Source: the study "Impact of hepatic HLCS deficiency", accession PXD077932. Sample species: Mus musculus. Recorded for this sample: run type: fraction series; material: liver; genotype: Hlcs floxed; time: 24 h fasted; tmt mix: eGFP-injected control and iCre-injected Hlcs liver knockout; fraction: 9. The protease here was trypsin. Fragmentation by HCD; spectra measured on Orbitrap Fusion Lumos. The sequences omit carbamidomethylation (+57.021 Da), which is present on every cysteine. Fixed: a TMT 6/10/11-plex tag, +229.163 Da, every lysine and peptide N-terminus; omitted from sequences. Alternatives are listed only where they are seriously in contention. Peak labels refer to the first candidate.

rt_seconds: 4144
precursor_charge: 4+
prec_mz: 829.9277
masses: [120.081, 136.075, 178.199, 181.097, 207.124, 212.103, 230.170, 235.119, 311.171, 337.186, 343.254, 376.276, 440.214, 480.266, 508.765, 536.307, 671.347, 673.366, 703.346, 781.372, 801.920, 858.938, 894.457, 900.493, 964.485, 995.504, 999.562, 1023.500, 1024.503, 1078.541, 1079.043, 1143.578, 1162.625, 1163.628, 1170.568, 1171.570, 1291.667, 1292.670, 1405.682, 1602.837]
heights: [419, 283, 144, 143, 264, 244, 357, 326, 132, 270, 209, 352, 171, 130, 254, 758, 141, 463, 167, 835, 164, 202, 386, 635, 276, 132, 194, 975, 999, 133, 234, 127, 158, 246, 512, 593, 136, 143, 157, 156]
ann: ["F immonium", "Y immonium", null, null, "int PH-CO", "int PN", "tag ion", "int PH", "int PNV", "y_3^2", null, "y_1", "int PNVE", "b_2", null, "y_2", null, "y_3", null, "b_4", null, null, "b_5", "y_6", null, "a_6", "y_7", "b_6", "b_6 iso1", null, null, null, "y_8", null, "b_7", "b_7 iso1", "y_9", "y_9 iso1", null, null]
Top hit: SYWDLEFPHPTLPNVEYVGGLHCK
Confidence: very high, 99%
Close rivals: none in contention
Calculated mass: 3315.6793 Da
Error: +0.7 ppm
Intensity explained: 78%
Bonds covered: 12 of 23
Protein: UDP-glucuronosyltransferase (Ugt2b35, Q8BJL9)
Position in protein: 260-283
Measured neutral mass: 3315.682 Da
Order taken from the database: S1-Y2, W3-D4, P8-V15, G19-L21